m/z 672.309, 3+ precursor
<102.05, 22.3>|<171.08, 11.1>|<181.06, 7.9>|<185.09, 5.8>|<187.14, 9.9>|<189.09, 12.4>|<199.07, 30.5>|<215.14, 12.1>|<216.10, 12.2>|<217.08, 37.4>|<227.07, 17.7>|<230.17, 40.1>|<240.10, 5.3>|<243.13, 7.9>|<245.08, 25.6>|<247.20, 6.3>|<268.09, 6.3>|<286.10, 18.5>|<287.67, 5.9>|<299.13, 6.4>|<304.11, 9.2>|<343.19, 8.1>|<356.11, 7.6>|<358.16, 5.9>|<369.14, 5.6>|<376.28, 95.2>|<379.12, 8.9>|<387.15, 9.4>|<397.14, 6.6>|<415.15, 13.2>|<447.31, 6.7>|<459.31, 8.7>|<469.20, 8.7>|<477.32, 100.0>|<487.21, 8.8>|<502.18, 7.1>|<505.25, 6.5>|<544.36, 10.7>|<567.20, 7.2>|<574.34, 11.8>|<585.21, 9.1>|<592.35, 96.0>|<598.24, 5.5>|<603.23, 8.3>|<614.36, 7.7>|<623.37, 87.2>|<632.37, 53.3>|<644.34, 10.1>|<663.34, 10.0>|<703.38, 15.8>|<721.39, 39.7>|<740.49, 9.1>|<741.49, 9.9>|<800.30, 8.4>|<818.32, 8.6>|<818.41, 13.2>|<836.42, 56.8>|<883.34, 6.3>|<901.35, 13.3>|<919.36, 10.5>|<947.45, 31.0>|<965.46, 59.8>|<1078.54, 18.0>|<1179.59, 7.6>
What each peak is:
m/z 376.28: y1
m/z 477.32: y2
m/z 592.35: y3
m/z 721.39: y4
m/z 836.42: y5
m/z 965.46: y6
m/z 1078.54: y7
m/z 1179.59: y8
m/z 217.08: b2
m/z 304.11: b3
m/z 459.31: y2-H2O
m/z 574.34: y3-H2O
m/z 287.67: y3-H2O 2+
m/z 703.38: y4-H2O
m/z 818.41: y5-H2O
m/z 947.45: y6-H2O
m/z 199.07: b2-H2O
m/z 286.10: b3-H2O
m/z 415.15: b4-H2O
m/z 502.18: b5-H2O
m/z 603.23: b6-H2O
m/z 818.32: b8-H2O
m/z 919.36: b9-H2O
m/z 102.05: a1
m/z 189.09: a2
m/z 187.14: internal TI-CO
m/z 215.14: internal TI
m/z 216.10: internal TN
m/z 227.07: internal ED-H2O
m/z 243.13: internal IE
m/z 245.08: internal ED
m/z 358.16: internal IED
m/z 230.17: whole tag
Match: ESSESTNTTIEDEDTK(tmt) [confident, 99%]
Molecular formula: C77[13C]4H132N19[15N]O39; Calculated mass: 2013.9065 Da; Matched intensity: 70%; Backbone bonds with an ion: 10 of 15; From protein: Calcium/calmodulin-dependent protein kinase type II subunit alpha (Camk2a, P11798); Protein's organism: Mus musculus; Precursor neutral mass: 2013.905 Da

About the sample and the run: Organism: Mus musculus. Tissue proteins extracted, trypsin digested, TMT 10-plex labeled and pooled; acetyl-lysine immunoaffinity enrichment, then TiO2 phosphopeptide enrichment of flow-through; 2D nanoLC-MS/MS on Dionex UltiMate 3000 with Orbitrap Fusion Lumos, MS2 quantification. The sample: strain: C57BL/6J; material: quadriceps muscle; extract: TiO2 phosphopeptide enrichment (acetyl-lysine flow-through); sex: female; mixed groups: young, aged, aged + Corylin, pooled reference. The proteins were cleaved with trypsin. Spectrometer: Orbitrap Fusion Lumos.